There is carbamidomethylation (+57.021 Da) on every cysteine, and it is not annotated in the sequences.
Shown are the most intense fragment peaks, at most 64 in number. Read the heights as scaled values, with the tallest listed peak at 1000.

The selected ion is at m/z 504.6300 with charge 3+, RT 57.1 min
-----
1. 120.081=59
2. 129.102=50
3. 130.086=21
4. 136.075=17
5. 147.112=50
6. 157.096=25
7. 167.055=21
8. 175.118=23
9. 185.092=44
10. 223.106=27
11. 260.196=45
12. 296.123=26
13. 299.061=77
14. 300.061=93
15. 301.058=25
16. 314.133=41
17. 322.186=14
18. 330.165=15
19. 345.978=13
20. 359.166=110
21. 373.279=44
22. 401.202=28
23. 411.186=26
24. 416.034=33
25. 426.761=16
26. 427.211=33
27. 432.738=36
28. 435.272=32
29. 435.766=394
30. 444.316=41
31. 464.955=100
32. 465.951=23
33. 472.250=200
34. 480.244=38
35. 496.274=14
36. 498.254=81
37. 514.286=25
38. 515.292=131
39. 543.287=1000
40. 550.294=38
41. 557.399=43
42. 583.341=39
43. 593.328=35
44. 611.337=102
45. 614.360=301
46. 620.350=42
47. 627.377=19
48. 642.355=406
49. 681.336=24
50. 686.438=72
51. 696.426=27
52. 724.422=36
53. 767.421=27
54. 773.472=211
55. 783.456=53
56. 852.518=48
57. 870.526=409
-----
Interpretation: RSDLAVPSELALLK (confident)
Modified residues: none | Error: -2.5 ppm | Bonds covered: 11 of 13 | Species: Homo sapiens
Labelled peaks: 147.112 (y1+) | 260.196 (y2+) | 373.279 (y3+) | 444.316 (y4+) | 557.399 (y5+) | 686.438 (y6+) | 773.472 (y7+) | 870.526 (y8+) | 435.766 (y8++) | 359.166 (b3+) | 472.250 (b4+) | 543.287 (b5+) | 642.355 (b6+) | 129.102 (y1-H2O+) | 130.086 (y1-NH3+) | 852.518 (y8-H2O+) | 426.761 (y8-H2O++) | 515.292 (a5+) | 614.360 (a6+) | 157.096 (internal PS-CO) | 185.092 (internal PS) | 296.123 (internal PSE-H2O) | 314.133 (internal PSE) | 330.165 (internal SEL) | 401.202 (internal SELA) | 498.254 (internal PSELA) | 611.337 (internal PSELAL)

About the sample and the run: Source species: Homo sapiens. The technique used to fragment the peptides was HCD.